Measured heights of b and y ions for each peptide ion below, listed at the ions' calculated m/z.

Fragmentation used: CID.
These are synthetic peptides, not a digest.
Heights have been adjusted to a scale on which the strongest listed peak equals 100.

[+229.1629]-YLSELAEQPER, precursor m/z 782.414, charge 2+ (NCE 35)
1035.556:100 "b7"
529.273:65 "y4"
1058.511:59 "y9"
1163.615:53 "b8"
722.392:49 "b4"
1389.710:48 "b10"
1171.595:45 "y10"
842.437:40 "y7"
393.234:39 "b1"
906.513:39 "b6"
506.318:34 "b2"
835.476:34 "b5"
729.353:22 "y6"
401.214:16 "y3"
593.350:16 "b3"
971.479:15 "y8"
658.315:14 "y5"
365.180:12 "y6(2+)"
586.301:10 "y10(2+)"
486.243:3 "y8(2+)"
329.661:2 "y5(2+)"
421.722:2 "y7(2+)"
1260.667:1 "b9"

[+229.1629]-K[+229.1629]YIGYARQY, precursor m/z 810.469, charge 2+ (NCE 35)
655.903:100 "b7(2+)"
719.932:50 "b8(2+)"
1033.510:32 "y8"
587.428:27 "b1"
757.363:23 "y6"
750.491:19 "b2"
577.852:18 "b6(2+)"
542.334:16 "b5(2+)"
863.576:16 "b3"
870.447:14 "y7"
1083.660:12 "b5"
1154.697:11 "b6"
920.597:8 "b4"
460.802:5 "b4(2+)"
537.278:5 "y4"
700.341:5 "y5"
466.241:3 "y3"

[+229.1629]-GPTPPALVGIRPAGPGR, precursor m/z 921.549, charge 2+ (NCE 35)
834.493:100 "b16(2+)"
863.519:81 "b7"
485.292:77 "b3"
554.305:77 "y6"
1288.794:60 "b11"
679.398:56 "b5"
644.901:47 "b11(2+)"
962.587:44 "b8"
880.511:42 "y9"
457.252:40 "y5"
778.457:37 "y16(2+)"
1357.806:35 "y14"
440.759:33 "y9(2+)"
750.435:33 "b6"
1667.979:33 "b16"
1132.693:23 "b10"
287.192:21 "b1"
823.490:21 "y8"
728.945:19 "b13(2+)"
1019.609:19 "b9"
1260.754:19 "y13"
1513.905:19 "b14"
757.456:16 "b14(2+)"
1456.884:16 "b13"
386.215:14 "y4"
805.983:14 "b15(2+)"
979.580:14 "y10"
729.931:9 "y15(2+)"
329.193:7 "y3"
490.293:7 "y10(2+)"
630.880:7 "y13(2+)"
693.427:7 "b12(2+)"
582.345:5 "b4"
710.406:5 "y7"
1092.664:5 "y11"
1163.701:5 "y12"
1458.854:5 "y15"
384.244:2 "b2"

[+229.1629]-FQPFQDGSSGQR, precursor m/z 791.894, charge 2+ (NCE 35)
591.284:100 "y6"
992.504:92 "b6"
1078.491:61 "y10"
505.297:41 "b2"
377.239:20 "b1"
1206.550:11 "y11"
749.418:7 "b4"
877.477:7 "b5"
1408.669:7 "b11"
706.311:5 "y7"
1136.557:5 "b8"
1049.525:4 "b7"
1223.589:4 "b9"
834.370:3 "y8"
981.438:3 "y9"
360.199:2 "y3"
447.231:2 "y4"
1280.611:2 "b10"
534.263:1 "y5"

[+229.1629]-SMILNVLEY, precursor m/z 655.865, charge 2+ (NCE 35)
887.522:100 "b6"
1000.606:61 "b7"
788.454:29 "b5"
424.208:26 "y3"
311.124:13 "y2"
674.411:13 "b4"
1129.649:13 "b8"
561.327:10 "b3"
637.319:10 "y5"
523.276:6 "y4"
750.403:3 "y6"

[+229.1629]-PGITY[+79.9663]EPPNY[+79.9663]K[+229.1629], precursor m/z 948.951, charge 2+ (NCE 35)
927.454:100 "y5"
970.448:72 "b6"
619.305:15 "y2"
1164.554:15 "b8"
376.276:14 "y1"
841.406:10 "b5"
497.328:8 "b3"
830.401:8 "y4"
1278.597:7 "b9"
1521.627:7 "b10"
384.244:6 "b2"
1400.574:6 "y8"
598.376:5 "b4"
733.348:4 "y3"
1067.501:4 "b7"
1299.526:4 "y7"
650.267:1 "y7(2+)"
1570.679:1 "y10"

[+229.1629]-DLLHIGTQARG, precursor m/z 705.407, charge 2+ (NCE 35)
667.891:100 "b10(2+)"
345.197:38 "b1"
571.365:32 "b3"
1065.616:27 "y10"
589.305:26 "y6"
839.448:24 "y8"
979.577:23 "b7"
533.312:20 "y10(2+)"
458.281:18 "b2"
532.284:14 "y5"
589.840:14 "b9(2+)"
821.508:14 "b5"
952.532:14 "y9"
554.322:8 "b8(2+)"
708.424:7 "b4"
878.530:7 "b6"
490.292:6 "b7(2+)"
431.236:4 "y4"
1178.673:4 "b9"
303.178:2 "y3"
420.228:2 "y8(2+)"
439.768:2 "b6(2+)"
476.770:2 "y9(2+)"
1107.636:2 "b8"

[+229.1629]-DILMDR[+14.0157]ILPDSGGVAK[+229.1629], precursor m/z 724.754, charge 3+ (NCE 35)
713.402:100 "b10(2+)"
747.456:76 "y6"
678.414:59 "y11(2+)"
817.433:39 "b5"
959.536:30 "y8"
607.362:28 "b8(2+)"
914.532:26 "y15(2+)"
447.313:17 "y2"
376.276:16 "y1"
898.993:14 "b15(2+)"
863.474:13 "b14(2+)"
345.197:12 "b1"
593.356:12 "y10(2+)"
660.424:12 "y5"
571.365:11 "b3"
801.448:9 "y13(2+)"
857.990:9 "y14(2+)"
458.281:8 "b2"
536.814:8 "y9(2+)"
603.403:8 "y4"
702.406:8 "b4"
785.429:8 "b12(2+)"
494.278:7 "b6(2+)"
550.820:7 "b7(2+)"
813.940:7 "b13(2+)"
480.272:6 "y8(2+)"
1213.718:6 "b8"
756.918:5 "b11(2+)"
1072.620:5 "y9"
546.381:4 "y3"
862.483:4 "y7"
1185.704:3 "y10"
1425.797:3 "b10"
273.694:2 "y3(2+)"
655.889:2 "b9(2+)"
735.927:2 "y12(2+)"
302.205:1 "y4(2+)"
431.745:1 "y7(2+)"
1100.634:1 "b7"